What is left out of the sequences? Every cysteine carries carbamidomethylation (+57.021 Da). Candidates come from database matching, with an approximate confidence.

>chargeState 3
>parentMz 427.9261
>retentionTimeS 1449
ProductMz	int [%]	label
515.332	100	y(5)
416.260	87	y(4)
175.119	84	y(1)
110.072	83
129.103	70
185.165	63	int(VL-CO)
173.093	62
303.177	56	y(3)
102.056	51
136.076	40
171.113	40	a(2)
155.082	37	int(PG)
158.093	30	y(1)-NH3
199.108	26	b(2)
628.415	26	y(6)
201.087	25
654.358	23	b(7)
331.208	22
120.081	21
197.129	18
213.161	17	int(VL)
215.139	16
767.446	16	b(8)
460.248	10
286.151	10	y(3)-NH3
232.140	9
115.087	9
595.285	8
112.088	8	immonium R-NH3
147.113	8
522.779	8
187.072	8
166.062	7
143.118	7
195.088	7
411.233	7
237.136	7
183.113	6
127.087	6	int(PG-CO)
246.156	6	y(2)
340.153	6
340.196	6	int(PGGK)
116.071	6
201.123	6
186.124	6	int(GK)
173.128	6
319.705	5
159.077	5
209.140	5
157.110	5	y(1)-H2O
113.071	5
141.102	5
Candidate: TPGGKNVLVIGAR
Assignment confidence: secure, 99%
Not ruled out: n/a
Molecular formula: C56H100N18O16
Theoretical neutral mass: 1280.7565 Da
Mass error: +0.0 ppm
Share of listed intensity explained: 54%
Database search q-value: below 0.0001
Observed mass: 1280.756 Da

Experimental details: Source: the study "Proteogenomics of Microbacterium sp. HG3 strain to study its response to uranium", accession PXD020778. Organism: Microbacterium sp. Experimental condition: strain: HG3. The enzyme used for digestion was trypsin. Spectra from Q Exactive HF.